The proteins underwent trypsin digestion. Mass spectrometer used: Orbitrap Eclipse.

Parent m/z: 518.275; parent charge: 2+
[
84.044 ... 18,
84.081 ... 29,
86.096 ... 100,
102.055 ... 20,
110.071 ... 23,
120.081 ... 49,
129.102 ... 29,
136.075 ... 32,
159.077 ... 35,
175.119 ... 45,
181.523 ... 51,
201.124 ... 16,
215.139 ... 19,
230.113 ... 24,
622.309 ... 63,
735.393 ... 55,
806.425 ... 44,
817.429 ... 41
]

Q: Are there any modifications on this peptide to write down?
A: No reportable modification.

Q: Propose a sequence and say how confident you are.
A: TGAAIFNWR (confidence 0.99)

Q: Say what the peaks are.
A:
  86.096 imm(L/I)
  622.309 y_4
  735.393 y_5
  120.081 imm(F)
  175.119 y_1
  806.425 y_6
  159.077 b_2
  230.113 b_3

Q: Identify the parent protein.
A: Ferlin 2 (TGRH88_069870, A0A7J6K2G0), residues 1259 to 1267.

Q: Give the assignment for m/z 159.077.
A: At m/z 159.077: b_2, corresponding to the first 2 residues (TG), charge 1+.